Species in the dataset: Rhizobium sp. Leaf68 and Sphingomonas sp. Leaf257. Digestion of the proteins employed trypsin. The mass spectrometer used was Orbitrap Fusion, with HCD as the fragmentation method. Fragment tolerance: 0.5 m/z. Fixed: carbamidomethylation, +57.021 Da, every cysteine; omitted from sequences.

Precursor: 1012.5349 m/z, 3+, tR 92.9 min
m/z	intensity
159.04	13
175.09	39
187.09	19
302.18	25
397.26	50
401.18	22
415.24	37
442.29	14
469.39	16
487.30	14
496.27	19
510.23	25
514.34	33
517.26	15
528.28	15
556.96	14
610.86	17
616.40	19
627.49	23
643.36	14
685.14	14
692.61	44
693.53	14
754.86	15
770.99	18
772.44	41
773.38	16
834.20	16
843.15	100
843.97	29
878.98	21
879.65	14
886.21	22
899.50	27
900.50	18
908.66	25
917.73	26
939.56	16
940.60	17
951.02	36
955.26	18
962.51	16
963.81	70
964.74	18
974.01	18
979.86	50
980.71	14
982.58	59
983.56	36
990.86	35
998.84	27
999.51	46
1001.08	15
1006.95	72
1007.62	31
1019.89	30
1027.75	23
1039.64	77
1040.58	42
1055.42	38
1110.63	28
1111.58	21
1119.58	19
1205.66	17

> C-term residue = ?
Arginine (R).

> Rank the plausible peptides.
VSVDLIGDKANRDWDIQAGPIGVVNLDR
Certainty: secure

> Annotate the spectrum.
immonium W	159.04
y1	175.09
b2	187.09
b4	401.18
b5-H2O	496.27
b5	514.34
y4	517.26
b11++	556.96
y5	616.40
b6	627.49
b13++	692.61
y7	772.44
y7 isotope	773.38
b15++	843.15
b16++ or a9	899.50
y25+++	917.73
y17++	962.51
b17++	963.81
y27+++	979.86
y9	982.58
y9 isotope	983.56
y18++	1019.89
b19++	1027.75
y10	1039.64
y10 isotope	1040.58
y19++	1055.42
y11	1110.63
y11 isotope	1111.58
y20++	1119.58